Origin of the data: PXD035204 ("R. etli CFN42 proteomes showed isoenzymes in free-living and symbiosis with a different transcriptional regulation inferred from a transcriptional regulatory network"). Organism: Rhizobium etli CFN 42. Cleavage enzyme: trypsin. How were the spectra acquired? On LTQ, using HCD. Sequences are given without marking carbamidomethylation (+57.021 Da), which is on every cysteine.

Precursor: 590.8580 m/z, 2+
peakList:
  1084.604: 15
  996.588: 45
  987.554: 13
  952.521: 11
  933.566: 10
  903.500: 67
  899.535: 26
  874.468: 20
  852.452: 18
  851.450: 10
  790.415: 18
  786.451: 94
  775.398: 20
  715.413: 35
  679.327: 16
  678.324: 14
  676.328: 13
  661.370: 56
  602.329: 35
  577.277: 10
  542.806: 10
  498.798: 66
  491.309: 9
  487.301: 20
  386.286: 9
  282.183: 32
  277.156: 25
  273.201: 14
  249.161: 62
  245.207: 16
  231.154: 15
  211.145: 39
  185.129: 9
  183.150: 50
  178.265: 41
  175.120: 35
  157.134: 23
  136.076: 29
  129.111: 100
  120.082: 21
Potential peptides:
1. AIPLAIDAALGR - secure
Calculated mass: 1179.6976 Da
Matched intensity: 36%
Bonds covered: 7 of 11
Source protein: UDP-glucose 4-epimerase (galE3, Q2K357)
Species: Rhizobium etli
Termini: one end was not made by the enzyme
Residues the ladder does not order: A1-I2, A8-G11
Ions assigned: 157.13: a2; 175.12: y1; 185.13: b2; 282.18: b3; 487.30: y5; 498.80: y10^2; 602.33: y6; 715.41: y7; 786.45: y8; 899.54: y9; 996.59: y10